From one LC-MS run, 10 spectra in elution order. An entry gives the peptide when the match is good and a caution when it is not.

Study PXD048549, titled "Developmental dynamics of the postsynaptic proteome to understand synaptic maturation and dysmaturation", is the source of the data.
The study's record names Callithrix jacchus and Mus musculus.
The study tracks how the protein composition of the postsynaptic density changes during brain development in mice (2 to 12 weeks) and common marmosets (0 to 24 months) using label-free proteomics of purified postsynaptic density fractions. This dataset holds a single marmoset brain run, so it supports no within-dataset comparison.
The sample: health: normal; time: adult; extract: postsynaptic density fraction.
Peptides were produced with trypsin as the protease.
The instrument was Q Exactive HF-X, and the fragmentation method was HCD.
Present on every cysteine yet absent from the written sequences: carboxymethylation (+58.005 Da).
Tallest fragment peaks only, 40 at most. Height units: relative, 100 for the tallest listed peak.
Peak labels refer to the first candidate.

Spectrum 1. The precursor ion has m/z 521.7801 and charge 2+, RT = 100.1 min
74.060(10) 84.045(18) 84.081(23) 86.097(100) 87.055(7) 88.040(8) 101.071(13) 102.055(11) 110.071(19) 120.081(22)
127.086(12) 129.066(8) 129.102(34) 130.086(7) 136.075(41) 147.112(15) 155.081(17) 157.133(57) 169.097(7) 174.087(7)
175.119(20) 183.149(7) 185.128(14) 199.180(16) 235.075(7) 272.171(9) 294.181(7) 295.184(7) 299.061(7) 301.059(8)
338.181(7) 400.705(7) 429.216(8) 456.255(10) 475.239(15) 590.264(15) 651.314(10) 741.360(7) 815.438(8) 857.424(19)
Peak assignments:
86.097 imm(L/I)
88.040 imm(D)
110.071 imm(H)
127.086 GP-28 internal
136.075 imm(Y)
155.081 GP internal
157.133 a2
175.119 y1
185.128 b2
338.181 y2
400.705 y6^2
429.216 y7^2
475.239 y3
590.264 y4
857.424 y7
Potential peptides:
#1 AIGPIDHYR isolated at M+1 | confident
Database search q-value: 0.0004
Protein's organism: Callithrix jacchus
Precursor neutral mass: 1041.546 Da (M+1 peak)
Order not shown by the fragments: A1-I2, P4-I5

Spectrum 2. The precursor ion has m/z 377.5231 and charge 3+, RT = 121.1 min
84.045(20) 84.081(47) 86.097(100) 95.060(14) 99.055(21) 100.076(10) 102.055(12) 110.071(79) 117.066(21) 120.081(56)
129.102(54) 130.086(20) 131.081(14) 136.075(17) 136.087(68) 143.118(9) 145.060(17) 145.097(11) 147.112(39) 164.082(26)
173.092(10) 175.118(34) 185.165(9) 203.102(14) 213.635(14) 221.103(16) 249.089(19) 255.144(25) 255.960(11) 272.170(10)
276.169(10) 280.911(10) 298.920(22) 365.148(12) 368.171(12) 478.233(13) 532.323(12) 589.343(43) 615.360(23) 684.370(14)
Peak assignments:
84.045 imm(E-18)
84.081 imm(K-17)
102.055 imm(E)
117.066 a2
120.081 imm(F)
129.102 y1-18
130.086 y1-17
145.060 b2
147.112 y1
684.370 y5
Potential peptides:
#1 GSATEDFFKK isolated at M+1 | leaning
Precursor neutral mass: 1129.547 Da (M+1 peak)

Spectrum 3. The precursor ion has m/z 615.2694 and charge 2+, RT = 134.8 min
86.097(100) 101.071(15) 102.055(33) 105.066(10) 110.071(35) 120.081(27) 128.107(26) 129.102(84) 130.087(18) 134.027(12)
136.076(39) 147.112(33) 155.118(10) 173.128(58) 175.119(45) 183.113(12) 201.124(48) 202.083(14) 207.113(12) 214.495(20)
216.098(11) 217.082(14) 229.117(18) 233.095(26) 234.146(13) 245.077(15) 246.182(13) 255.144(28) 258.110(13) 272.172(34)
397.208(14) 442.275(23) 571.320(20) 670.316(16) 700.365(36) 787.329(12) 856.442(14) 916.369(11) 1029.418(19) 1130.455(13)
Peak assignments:
102.055 imm(E)
129.102 y1-18
130.087 y1-17
136.076 imm(Y)
147.112 y1
173.128 a2
183.113 b2-18
201.124 b2
234.146 y2
397.208 y3
670.316 y5
1029.418 y8
1130.455 y9
Potential peptides:
#1 VTDEDSWYSK | confident
Mass error: -0.4 ppm
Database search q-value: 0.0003
Protein's organism: Callithrix jacchus
Precursor neutral mass: 1228.524 Da
Order not shown by the fragments: D3-D5, S6-W7

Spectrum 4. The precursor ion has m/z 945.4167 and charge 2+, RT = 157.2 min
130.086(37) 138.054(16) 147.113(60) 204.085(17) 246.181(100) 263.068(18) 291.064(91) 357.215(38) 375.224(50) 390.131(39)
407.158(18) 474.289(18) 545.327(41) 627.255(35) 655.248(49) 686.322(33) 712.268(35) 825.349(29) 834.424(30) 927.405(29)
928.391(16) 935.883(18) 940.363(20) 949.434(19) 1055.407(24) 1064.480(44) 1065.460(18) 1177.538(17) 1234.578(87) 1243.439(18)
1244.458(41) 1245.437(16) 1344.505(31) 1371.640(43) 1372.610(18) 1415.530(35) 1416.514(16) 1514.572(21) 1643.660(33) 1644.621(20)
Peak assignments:
130.086 y1-17
147.113 y1
246.181 y2
263.068 a2
291.064 b2
357.215 y3-18
375.224 y3
390.131 b3
474.289 y4
545.327 y5
627.255 a5
655.248 b5
686.322 y13^2
712.268 b6
825.349 b7
834.424 y8
949.434 y9
1055.407 b9
1064.480 y10
1177.538 y11
1234.578 y12
1344.505 b12
1371.640 y13
1415.530 b13
1643.660 b15
Potential peptides:
#1 CEVQHGIDDSSDAVEVK isolated at M+1 | confident
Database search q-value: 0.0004
Precursor neutral mass: 1888.819 Da (M+1 peak)
Order not shown by the fragments: C1-E2, S10-D12

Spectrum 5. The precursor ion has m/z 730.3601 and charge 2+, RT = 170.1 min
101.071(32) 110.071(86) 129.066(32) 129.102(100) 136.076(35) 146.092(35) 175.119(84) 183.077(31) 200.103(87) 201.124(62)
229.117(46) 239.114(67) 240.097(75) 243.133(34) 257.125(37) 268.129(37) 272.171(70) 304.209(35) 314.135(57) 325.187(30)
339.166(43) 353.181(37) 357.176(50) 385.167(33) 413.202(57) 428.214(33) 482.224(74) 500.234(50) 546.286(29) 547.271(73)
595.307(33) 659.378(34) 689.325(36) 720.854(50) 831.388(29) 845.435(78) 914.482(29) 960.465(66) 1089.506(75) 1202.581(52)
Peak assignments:
101.071 a1
175.119 y1
239.114 b2-18
240.097 b2-17
257.125 b2
353.181 b3-17
482.224 b4-17
546.286 y4
659.378 y5
720.854 prec-18^2
845.435 y7
960.465 y8
1089.506 y9
1202.581 y10
Potential peptides:
#1 QQIEDGEIEIER isolated at M+1 | confident
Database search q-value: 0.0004
Protein's organism: Callithrix jacchus
Precursor neutral mass: 1458.706 Da (M+1 peak)
Order not shown by the fragments: G6-E7, E9-E11

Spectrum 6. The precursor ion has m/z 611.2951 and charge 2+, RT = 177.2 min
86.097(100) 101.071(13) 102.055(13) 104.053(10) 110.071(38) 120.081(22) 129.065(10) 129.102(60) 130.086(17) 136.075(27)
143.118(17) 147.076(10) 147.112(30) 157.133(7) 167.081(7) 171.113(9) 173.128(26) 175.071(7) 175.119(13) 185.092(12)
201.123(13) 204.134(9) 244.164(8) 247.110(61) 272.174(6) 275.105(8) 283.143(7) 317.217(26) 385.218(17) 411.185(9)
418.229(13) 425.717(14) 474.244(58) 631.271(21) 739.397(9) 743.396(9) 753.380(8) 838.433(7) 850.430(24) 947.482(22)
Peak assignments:
86.097 imm(L/I)
129.102 y1-18
130.086 y1-17
136.075 imm(Y)
143.118 LG-28 internal
147.112 y1
167.081 PS-18 internal
171.113 LG internal
185.092 PS internal
204.134 y2
247.110 a2
275.105 b2
317.217 y3
425.717 y8^2
474.244 y9^2
631.271 PPSYAD internal
753.380 y7
850.430 y8
947.482 y9
Potential peptides:
#1 CIPPSYADLGK | confident
Mass error: +0.8 ppm
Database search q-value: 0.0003
Protein's organism: Callithrix jacchus
Precursor neutral mass: 1220.576 Da
Order not shown by the fragments: C1-I2, S5-D8

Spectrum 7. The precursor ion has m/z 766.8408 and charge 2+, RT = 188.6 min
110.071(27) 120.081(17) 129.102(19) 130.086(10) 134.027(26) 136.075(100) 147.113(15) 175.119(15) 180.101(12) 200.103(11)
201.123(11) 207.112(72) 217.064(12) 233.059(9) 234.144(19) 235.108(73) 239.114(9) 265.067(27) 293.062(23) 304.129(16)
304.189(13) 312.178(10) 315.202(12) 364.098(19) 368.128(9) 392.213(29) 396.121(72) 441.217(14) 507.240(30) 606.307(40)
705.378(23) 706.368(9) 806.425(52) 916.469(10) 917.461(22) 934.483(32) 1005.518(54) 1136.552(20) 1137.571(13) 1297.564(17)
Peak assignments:
129.102 y1-18
130.086 y1-17
136.075 imm(Y)
147.113 y1
200.103 AQ internal
201.123 TV internal
207.112 a2
233.059 AC internal
234.144 y2
235.108 b2
265.067 CM-28 internal
293.062 CM internal
364.098 ACM internal
368.128 a3
392.213 y4
396.121 b3
507.240 y5
606.307 y6
705.378 y7
806.425 y8
916.469 y9-18
917.461 y9-17
934.483 y9
1005.518 y10
1136.552 y11
1297.564 y12
Potential peptides:
#1 YACMAQTVVDSASK isolated at M+1 | confident
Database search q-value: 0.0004
Protein's organism: Callithrix jacchus
Precursor neutral mass: 1531.667 Da (M+1 peak)
Order not shown by the fragments: Y1-A2, S11-A12

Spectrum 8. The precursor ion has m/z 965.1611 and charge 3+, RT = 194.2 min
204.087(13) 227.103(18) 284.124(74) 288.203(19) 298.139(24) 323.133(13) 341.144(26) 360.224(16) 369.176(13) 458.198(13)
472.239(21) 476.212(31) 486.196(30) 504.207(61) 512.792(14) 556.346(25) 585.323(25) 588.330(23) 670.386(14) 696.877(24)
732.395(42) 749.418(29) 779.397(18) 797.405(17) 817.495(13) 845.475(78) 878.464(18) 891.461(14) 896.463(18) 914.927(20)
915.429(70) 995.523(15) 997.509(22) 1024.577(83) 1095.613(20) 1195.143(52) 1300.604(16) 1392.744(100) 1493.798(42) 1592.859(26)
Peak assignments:
227.103 EP internal
284.124 PGE internal
298.139 PEA internal
341.144 GPGE internal
360.224 y3
369.176 PEAA internal
476.212 a5
486.196 b5-18
504.207 b5
512.792 y9^2
556.346 y5
670.386 y6
696.877 y13^2
891.461 y26^3
1024.577 y9
1095.613 y10
1195.143 y23^2
1300.604 b13
1392.744 y13
1493.798 y14
1592.859 y15
Potential peptides:
#1 YGPGEPSPVSETVVTPEAAPEKNPVNVK isolated at M+1 | fairly confident
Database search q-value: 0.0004
Protein's organism: Callithrix jacchus
Precursor neutral mass: 2892.461 Da (M+1 peak)
Order not shown by the fragments: Y1-G2, P3-E5, P6-V13, P16-A18, P20-K22, P24-V25, N26-K28

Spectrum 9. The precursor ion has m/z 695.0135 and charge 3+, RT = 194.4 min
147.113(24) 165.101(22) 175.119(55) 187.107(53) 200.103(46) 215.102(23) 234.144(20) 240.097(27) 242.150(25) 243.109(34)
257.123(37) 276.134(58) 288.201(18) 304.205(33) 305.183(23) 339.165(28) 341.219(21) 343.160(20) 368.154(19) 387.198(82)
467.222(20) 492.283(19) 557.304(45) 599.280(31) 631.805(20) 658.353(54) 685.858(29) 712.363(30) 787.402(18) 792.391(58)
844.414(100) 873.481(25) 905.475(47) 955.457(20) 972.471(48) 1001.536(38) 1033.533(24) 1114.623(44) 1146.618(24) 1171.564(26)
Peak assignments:
175.119 y1
187.107 a2
200.103 AQ internal
215.102 b2
242.150 QI internal
257.123 QQ internal
343.160 b3
387.198 y3
557.304 y5
599.280 b5
658.353 y6
712.363 b6
787.402 y7
844.414 y8
955.457 y9-17
972.471 y9
1171.564 y11
Potential peptides:
#1 DVQQQIAQAQQGETGLPDR isolated at M+1 | confident
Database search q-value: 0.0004
Protein's organism: Callithrix jacchus
Precursor neutral mass: 2082.019 Da (M+1 peak)
Order not shown by the fragments: D1-V2, A7-Q8, A9-Q10, G15-L16, P17-D18

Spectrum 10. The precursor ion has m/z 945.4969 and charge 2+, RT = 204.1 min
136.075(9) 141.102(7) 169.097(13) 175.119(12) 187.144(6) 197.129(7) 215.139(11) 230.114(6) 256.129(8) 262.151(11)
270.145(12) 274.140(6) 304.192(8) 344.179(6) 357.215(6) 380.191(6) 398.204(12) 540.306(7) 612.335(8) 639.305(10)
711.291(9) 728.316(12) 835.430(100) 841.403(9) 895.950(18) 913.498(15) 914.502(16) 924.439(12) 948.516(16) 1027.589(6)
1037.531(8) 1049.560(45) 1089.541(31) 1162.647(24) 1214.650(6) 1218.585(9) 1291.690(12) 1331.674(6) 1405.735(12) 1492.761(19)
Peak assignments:
187.144 a2
197.129 b2-18
215.139 b2
540.306 b5-18
1089.541 y10
1218.585 y11
1331.674 y12
Potential peptides:
#1 ITLTEIEPSVETATQEK isolated at M+1 | fairly confident
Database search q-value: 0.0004
Protein's organism: Callithrix jacchus
Precursor neutral mass: 1888.979 Da (M+1 peak)
Order not shown by the fragments: I1-T2, L3-E5, P8-K17